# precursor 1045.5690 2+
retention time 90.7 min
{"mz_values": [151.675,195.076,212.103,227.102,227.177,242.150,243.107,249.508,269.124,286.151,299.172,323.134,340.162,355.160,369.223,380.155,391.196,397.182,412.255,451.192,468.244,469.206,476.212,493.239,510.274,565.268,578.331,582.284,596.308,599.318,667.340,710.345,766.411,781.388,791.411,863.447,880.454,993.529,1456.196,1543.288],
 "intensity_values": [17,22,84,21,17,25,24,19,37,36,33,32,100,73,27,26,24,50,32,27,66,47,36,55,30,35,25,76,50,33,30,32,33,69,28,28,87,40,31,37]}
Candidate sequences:
  NPEQLQAVIGQLGPNQILSA - good, 85%
Mods: none | Formula: C91H152N26O30 | Calculated mass: 2089.1168 Da | Mass error: +3.2 ppm | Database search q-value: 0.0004 | Source protein: 5-methyltetrahydropteroyltriglutamate--homocysteine S-methyltransferase (MMYC01_210175, A0A175VRB1) | Precursor neutral mass: 2089.123 Da
Explained peaks: b2-NH3 (195.08) | b2 (212.10) | internal GPN (269.12) | internal QAV (299.17) | b3-H2O (323.13) | internal PNQ (340.16) | internal PEQ (355.16) | internal GPNQ (397.18) | internal LQAV (412.26) | b4-H2O (451.19) | internal PEQL (468.24) | b4 (469.21) | b5-NH3 (565.27) | b5 (582.28) | internal PEQLQ (596.31) | internal PEQLQA (667.34) | b6 (710.35) | b7 (781.39) | b8 (880.45) | b9 (993.53)

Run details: Source organism: Madurella mycetomatis. The sample: strain: MM55; material: mycelia; treatment: iron limitation; time: 7 days; medium: iron-deplete yeast nitrogen base with glucose and glutamine, pH 6.5; extract: SDS lysate, FASP tryptic digest. Enzyme: trypsin. Fragmentation was carried out by HCD, with Q Exactive as the instrument.